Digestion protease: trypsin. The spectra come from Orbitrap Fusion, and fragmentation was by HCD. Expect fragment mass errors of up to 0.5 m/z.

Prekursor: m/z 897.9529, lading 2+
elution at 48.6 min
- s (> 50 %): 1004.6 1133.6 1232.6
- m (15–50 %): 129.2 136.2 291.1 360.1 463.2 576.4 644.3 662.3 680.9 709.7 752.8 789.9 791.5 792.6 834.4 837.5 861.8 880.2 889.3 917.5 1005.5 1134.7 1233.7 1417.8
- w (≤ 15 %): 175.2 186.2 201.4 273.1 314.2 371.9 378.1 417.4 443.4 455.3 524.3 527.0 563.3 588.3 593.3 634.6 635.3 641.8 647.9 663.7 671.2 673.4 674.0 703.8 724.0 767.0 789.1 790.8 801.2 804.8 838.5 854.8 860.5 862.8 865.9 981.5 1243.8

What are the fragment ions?
imm. Y (136.2), y1 (175.2), b2-18 (273.1), b2 (291.1), b3-18 (360.1), b3 (378.1), b4-18 (417.4), y4 (463.2), b5 (563.3), y5 (576.4), b6-18 (644.3), b6 (662.3), y13^2+ (680.9), y14^2+ (709.7), b14^2+ (724.0), y15^2+ (752.8), b7 (791.5), y8 (860.5), p-18^2+ (889.3), y9 or b9-18 (917.5), y10 (1004.6), y10 M+1 (1005.5), y11 (1133.6), y11 M+1 (1134.7), y12 (1232.6), y12 M+1 (1233.7), y14 (1417.8)

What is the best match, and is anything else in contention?
#1 [+27.9949]-VYSGKVESGANVINSSR (confidence 0.85)

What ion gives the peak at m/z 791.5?
Assignment for m/z 791.5: b7, i.e. the first 7 residues (VYSGKVE), charge 1+.